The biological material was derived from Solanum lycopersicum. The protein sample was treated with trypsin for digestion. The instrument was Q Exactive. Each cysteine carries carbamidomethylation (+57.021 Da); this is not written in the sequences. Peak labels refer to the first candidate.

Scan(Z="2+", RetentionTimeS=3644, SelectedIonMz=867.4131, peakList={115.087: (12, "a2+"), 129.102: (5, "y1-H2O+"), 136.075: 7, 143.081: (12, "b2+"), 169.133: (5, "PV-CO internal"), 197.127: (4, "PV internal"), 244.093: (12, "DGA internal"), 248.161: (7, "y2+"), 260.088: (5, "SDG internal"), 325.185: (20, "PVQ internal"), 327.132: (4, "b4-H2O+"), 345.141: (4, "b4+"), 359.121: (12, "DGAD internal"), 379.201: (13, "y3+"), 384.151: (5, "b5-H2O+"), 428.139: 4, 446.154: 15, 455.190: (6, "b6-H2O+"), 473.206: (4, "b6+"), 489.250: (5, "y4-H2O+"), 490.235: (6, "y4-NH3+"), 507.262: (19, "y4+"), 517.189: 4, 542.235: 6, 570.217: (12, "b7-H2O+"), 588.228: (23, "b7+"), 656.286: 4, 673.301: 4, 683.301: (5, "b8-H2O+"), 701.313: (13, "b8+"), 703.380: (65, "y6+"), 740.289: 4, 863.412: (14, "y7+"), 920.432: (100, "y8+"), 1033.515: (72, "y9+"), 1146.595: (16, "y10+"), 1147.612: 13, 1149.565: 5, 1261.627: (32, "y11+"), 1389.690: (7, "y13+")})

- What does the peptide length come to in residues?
  Peptide length = 17 residues.

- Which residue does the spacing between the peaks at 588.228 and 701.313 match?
  Measured gap 113.085 versus residue mass 113.084: a match to leucine or isoleucine (L/I).

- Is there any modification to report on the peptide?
  Negative.

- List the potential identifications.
  1. AASDGADIIGCPVQMTK, probability 99%